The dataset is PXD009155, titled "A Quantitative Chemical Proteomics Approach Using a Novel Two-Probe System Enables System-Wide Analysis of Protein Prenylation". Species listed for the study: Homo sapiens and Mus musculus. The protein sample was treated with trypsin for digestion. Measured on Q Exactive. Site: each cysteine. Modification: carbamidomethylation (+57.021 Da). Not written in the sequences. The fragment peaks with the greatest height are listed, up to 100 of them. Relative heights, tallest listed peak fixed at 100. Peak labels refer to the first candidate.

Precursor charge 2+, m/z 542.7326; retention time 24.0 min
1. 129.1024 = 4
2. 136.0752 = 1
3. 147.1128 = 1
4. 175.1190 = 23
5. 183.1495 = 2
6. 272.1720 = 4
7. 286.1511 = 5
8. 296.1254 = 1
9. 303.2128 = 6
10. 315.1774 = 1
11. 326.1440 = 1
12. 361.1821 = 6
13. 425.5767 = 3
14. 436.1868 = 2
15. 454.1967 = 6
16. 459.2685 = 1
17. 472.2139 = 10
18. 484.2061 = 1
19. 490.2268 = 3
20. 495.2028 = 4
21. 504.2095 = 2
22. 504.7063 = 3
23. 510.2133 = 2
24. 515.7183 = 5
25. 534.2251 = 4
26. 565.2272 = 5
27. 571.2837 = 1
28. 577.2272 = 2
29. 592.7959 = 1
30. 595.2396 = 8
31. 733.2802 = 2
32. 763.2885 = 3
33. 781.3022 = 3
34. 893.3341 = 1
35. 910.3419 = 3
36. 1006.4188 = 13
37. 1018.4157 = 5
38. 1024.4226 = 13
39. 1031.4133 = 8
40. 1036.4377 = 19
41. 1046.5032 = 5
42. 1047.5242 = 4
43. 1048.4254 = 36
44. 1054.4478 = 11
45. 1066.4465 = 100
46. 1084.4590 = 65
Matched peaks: 175.12 y(1), 361.18 y(3), 490.23 y(4), 595.24 b(5), 781.30 b(7), 910.34 b(8), 286.15 y(2)-H2O, 472.21 y(4)-H2O, 577.23 b(5)-H2O, 763.29 b(7)-H2O, 1084.46 precursor
Potential peptides:
#1 QVSIEEGER with a calcium ion in place of two protons (+37.947 Da) (unlocalised) [90%]
Precursor neutral mass: 1083.451 Da